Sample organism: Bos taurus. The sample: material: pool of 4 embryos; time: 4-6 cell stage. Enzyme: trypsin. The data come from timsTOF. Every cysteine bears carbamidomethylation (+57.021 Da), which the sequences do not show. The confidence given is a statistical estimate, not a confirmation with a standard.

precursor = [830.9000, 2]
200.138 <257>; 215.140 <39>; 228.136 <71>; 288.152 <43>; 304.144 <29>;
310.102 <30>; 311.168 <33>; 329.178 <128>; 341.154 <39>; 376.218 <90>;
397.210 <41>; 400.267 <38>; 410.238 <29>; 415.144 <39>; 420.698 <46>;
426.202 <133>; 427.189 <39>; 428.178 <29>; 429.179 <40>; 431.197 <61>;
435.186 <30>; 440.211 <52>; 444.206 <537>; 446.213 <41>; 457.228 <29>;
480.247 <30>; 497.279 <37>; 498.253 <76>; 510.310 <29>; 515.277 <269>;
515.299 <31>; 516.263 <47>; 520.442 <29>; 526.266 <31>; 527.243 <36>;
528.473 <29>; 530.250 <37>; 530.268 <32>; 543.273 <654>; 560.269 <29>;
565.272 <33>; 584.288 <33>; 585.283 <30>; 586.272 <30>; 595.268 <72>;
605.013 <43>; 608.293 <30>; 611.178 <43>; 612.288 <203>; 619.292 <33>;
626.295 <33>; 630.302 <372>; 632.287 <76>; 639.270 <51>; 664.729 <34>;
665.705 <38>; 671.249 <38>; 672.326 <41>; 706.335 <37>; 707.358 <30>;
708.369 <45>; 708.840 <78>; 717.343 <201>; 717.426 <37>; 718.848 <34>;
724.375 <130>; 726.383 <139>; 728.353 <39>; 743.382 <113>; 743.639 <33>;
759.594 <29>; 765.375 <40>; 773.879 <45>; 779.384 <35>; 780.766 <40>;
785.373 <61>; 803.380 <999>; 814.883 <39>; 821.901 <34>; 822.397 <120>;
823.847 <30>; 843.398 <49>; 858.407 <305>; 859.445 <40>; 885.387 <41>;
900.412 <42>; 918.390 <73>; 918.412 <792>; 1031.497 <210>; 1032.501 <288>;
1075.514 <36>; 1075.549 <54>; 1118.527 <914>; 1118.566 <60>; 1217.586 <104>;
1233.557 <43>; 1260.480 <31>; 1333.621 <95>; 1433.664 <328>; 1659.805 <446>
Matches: {"NITDVSLDPSDQQTK": "99%"}
PTMs: none
Precursor mass error: -5.8 ppm
Bonds covered: 11 of 14
Measured neutral mass: 1659.785 Da
Residues whose order the peaks leave open: D11-Q12, Q13-K15
Interpreted peaks: a2 = 200.138 | int IT = 215.140 | b2 = 228.136 | b3-18 = 311.168 | b3 = 329.178 | y3 = 376.218 | int DPSD = 415.144 | b4-18 = 426.202 | b4-17 = 427.189 | int PSDQ = 428.178 | b4 = 444.206 | a5 = 515.277 | y9(2+) = 516.263 | b5 = 543.273 | b6-18 = 612.288 | y5 = 619.292 | b6 = 630.302 | y6 = 706.335 | y13-17(2+) = 708.840 | y13(2+) = 717.343 | b7 = 743.382 | y14-17(2+) = 765.375 | y14(2+) = 773.879 | y7-18 = 785.373 | y7 = 803.380 | precursor-18(2+) = 821.901 | precursor-17(2+) = 822.397 | b8 = 858.407 | y8-18 = 900.412 | y8 = 918.412 | y9 = 1031.497 | y10 = 1118.527 | y11 = 1217.586 | y13 = 1433.664